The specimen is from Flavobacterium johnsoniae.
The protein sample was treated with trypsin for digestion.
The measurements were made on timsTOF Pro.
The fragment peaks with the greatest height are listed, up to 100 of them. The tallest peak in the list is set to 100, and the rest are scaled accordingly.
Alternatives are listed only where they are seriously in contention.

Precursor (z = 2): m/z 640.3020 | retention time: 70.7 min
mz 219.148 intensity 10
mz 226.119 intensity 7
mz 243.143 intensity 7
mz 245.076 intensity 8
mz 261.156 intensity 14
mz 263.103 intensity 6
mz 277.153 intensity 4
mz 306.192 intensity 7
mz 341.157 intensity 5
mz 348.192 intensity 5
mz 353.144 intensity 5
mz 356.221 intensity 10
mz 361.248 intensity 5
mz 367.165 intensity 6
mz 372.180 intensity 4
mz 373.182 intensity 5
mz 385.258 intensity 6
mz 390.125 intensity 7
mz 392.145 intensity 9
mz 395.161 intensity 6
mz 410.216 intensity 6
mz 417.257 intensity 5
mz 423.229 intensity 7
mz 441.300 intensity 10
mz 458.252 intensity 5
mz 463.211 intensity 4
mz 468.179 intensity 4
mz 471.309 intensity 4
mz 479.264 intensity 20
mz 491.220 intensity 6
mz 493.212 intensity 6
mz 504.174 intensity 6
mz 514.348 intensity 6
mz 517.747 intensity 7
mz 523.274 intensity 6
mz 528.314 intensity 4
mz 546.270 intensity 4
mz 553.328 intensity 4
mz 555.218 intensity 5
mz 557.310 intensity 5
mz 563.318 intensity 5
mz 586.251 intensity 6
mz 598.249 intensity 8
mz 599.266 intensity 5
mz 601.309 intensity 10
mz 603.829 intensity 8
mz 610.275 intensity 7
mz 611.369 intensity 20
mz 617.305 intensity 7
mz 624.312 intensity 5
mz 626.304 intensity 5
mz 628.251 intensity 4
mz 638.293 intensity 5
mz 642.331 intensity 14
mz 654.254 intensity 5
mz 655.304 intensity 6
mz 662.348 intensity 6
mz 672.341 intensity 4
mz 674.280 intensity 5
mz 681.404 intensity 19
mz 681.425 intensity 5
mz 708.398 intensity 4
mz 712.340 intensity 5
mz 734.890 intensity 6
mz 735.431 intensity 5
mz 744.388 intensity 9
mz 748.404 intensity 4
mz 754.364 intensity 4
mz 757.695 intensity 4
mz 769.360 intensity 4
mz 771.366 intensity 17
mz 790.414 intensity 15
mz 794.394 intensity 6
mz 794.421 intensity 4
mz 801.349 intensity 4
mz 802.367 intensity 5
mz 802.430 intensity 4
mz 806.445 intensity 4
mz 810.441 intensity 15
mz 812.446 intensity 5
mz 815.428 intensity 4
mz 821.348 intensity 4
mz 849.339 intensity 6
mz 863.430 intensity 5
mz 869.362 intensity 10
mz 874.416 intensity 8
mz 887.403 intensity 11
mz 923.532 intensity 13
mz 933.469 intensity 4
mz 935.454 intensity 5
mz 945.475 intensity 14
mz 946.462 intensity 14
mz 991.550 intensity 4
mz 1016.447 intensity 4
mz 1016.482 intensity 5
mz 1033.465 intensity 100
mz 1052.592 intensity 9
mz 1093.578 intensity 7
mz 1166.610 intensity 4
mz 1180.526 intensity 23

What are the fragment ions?
  261.156 y2
  479.264 y4
  642.331 y5
  771.366 y6
  1033.465 y8
  1180.526 y9
  638.293 b5
  801.349 b6
  869.362 y7-NH3
  1016.447 y8-NH3
  491.220 b4-H2O
  219.148 a2
  392.145 internal FDE

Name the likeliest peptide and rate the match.
1. VFFDEYFANK, 99%
Apparently also in the isolation window: ILELEAPQLPR/2 at m/z 639.87, with b3 356.221, y3 385.258, y6 681.404, y8 923.532